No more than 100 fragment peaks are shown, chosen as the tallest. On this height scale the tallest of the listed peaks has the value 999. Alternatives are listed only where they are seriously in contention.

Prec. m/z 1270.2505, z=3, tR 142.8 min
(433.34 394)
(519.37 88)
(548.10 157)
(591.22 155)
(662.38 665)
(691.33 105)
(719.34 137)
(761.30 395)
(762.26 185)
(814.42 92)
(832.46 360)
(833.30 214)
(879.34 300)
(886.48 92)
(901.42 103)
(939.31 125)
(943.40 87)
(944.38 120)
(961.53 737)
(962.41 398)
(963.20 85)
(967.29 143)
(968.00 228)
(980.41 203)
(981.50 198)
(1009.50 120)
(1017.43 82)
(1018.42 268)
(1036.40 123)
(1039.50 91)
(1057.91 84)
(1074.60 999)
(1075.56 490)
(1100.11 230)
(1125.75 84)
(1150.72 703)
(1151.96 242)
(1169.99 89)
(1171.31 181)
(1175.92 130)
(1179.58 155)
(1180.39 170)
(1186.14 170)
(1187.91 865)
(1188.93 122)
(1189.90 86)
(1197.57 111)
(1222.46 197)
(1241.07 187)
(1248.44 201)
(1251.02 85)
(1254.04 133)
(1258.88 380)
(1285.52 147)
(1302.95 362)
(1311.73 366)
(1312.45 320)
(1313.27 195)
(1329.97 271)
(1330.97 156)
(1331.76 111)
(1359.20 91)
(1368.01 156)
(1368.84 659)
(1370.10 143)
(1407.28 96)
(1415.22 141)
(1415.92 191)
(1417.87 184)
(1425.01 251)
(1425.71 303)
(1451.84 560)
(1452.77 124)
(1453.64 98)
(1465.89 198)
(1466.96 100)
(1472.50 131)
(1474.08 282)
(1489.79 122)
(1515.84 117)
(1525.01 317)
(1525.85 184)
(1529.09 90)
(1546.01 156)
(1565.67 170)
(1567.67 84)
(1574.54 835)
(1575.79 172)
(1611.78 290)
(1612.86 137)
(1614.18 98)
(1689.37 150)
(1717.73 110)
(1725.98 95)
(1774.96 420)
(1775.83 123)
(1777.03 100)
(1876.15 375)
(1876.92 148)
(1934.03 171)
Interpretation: (+229.16)-ETMQC(+57.02)TGLDWC(+57.02)YTGGDC(+57.02)AGSAAIIEAVNDGK(+229.16)
Estimated confidence: very strong, 99%
Modifications: a TMT 6/10/11-plex tag on the N-terminus, carbamidomethylation on C5, carbamidomethylation on C11, carbamidomethylation on C17 and a TMT 6/10/11-plex tag on K31 | Matched intensity: 60% | Cleavages seen: 20 of 30 | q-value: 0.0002 | Measured neutral mass: 3807.730 Da | Residues the ladder does not order: T2-Q4, G7-L8, D9-W10, G15-A18, G19-S20, N28-D29, G30-K31
Identified fragments: 433.34 -> y2, 662.38 -> y4, 761.30 -> y5, 832.46 -> y6, 961.53 -> y7, 1074.60 -> y8, 1187.91 -> y9, 1258.88 -> y10, 1329.97 -> y11, 1474.08 -> y13, 939.31 -> y17^2, 1934.03 -> y18, 1018.42 -> y19^2, 1179.58 -> y21^2, 1415.22 -> y25^2, 1465.89 -> y26^2, 1546.01 -> y27^2, 1725.98 -> y30^2, 719.34 -> b4, 980.41 -> b6, 1150.72 -> b8, 1451.84 -> b10, 1611.78 -> b11, 1774.96 -> b12, 1876.15 -> b13, 1311.73 -> b22^2, 1425.01 -> b24^2, 1525.01 -> b26^2, 1574.54 -> b27^2, 1302.95 -> b22-H2O^2, 1359.20 -> b23-H2O^2, 1515.84 -> b26-H2O^2, 762.26 -> y5+i, 833.30 -> y6+i, 962.41 -> y7+i, 1075.56 -> y8+i, 1188.93 -> y9+i, 1330.97 -> y11+i, 1452.77 -> b10+i, 1612.86 -> b11+i, 1775.83 -> b12+i

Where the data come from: The sample was obtained from Paratrimastix pyriformis. Recorded for this sample: material: cells; tmt channels: differential centrifugation subcellular fractions (LOPIT). Protease used: trypsin. Spectra were recorded on Orbitrap Fusion using CID fragmentation. Fragment m/z values are accurate only to about 0.5.